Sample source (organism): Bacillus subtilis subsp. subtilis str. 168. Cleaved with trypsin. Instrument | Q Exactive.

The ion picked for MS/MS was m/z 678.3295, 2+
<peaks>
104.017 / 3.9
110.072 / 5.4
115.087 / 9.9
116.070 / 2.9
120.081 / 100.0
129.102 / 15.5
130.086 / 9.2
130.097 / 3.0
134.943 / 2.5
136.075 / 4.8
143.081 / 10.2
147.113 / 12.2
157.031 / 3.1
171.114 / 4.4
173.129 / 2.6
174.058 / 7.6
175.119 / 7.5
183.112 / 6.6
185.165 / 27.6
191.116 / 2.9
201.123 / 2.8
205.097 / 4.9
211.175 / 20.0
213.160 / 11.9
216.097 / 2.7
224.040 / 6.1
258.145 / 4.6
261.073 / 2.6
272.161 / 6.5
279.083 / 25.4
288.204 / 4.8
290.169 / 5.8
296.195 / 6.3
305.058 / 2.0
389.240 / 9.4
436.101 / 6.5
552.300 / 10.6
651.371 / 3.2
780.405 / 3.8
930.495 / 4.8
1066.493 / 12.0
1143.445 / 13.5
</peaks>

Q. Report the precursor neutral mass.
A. The m/z less the proton mass (1.00728), all multiplied by 2, is 1354.644 Da.

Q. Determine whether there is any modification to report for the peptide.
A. Yes - methylation on E11.

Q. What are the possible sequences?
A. AAFGNDEVYVE(+14.02)K
Confidence: 0.90

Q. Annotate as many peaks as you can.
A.
  115.087 a2
  120.081 imm. F
  129.102 y1-H2O
  130.086 y1-NH3
  136.075 imm. Y
  143.081 b2
  147.113 y1
  205.097 FG internal
  272.161 y2-H2O
  290.169 y2
  389.240 y3
  552.300 y4
  651.371 y5
  780.405 y6
  1066.493 b10

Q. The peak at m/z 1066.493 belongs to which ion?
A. m/z: 1066.493 | Ion: b10 | Description: the first 10 residues (AAFGNDEVYV), charge 1+

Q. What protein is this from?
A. Pyruvate carboxylase (pyc, Q9KWU4), residues 195 to 206.